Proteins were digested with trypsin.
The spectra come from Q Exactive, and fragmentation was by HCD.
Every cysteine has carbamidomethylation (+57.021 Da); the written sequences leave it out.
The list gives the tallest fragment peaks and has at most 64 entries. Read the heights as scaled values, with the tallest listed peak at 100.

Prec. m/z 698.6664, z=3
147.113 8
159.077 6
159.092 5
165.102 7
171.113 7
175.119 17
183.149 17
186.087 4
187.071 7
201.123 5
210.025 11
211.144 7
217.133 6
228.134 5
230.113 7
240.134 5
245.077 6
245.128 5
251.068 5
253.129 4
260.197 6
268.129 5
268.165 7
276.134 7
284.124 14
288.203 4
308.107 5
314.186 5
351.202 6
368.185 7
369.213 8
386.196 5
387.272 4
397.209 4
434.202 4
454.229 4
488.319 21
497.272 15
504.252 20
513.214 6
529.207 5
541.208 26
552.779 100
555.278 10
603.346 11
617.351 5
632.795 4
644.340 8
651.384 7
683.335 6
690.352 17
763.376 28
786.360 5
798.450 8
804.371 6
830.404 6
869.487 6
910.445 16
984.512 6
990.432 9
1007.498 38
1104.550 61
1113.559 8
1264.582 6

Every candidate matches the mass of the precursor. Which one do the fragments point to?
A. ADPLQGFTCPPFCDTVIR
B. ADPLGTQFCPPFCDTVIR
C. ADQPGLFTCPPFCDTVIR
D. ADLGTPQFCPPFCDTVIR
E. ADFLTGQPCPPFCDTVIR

ADPLGTQFCPPFCDTVIR (B).

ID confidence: firm
Identified fragments:
175.12 y1
288.20 y2
387.27 y3
488.32 y4
603.35 y5
763.38 y6
910.45 y7
1007.50 y8
504.25 y8++
1104.55 y9
552.78 y9++
1264.58 y10
632.80 y10++
187.07 b2
284.12 b3
397.21 b4
454.23 b5
555.28 b6
683.34 b7
830.40 b8
990.43 b9
159.08 a2
369.21 a4
171.11 int LG
183.15 int PL-CO
201.12 int TV
211.14 int PL
217.13 int PF-CO
230.11 int TQ
245.13 int PF
268.17 int PLG
276.13 int QF
308.11 int FC
434.20 int GTQF
497.27 int PLGTQ
644.34 int PLGTQF